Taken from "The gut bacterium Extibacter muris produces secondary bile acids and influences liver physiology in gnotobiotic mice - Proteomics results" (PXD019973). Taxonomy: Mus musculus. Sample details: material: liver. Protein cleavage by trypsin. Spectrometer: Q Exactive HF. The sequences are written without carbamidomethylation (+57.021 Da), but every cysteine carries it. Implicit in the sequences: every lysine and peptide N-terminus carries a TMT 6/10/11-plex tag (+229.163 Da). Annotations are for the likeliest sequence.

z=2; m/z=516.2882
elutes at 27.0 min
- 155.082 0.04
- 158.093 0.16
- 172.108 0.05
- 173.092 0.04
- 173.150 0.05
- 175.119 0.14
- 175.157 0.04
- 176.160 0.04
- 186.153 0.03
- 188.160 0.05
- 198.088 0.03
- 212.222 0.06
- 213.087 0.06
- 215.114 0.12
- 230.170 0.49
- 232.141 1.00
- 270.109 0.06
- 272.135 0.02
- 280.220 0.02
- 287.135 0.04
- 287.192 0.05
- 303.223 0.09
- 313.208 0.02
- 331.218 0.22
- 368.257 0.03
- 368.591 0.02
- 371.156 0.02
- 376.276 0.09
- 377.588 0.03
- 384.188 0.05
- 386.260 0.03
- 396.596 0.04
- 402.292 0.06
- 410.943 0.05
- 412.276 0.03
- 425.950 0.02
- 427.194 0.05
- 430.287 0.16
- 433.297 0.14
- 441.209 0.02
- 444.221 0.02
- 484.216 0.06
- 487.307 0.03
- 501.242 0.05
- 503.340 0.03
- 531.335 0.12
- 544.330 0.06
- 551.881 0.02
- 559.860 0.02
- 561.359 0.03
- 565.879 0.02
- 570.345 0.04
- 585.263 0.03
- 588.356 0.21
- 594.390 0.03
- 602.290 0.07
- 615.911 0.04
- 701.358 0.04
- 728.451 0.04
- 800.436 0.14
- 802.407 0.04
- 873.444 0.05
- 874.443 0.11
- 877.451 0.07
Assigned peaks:
y2 232.141
tag ion 230.170
b1 331.218
b4 588.356
y1-NH3 158.093
b2 430.287
b6 800.436
y1 175.119
y2-NH3 215.114
b3 531.335
a1 303.223
y6 602.290
GPD internal 270.109
PD internal 213.087
y5-NH3 484.216
a2 402.292
y4-NH3 427.194
y5 501.242
y7 701.358
b4-H2O 570.345
GP internal 155.082
a3 503.340
y6-NH3 585.263
b2-H2O 412.276
TGPD internal 371.156
y4 444.221
Top hit: TVTGPDGR, 99%
Modified residues: only the fixed ones
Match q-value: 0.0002
Order taken from the database: P5-D6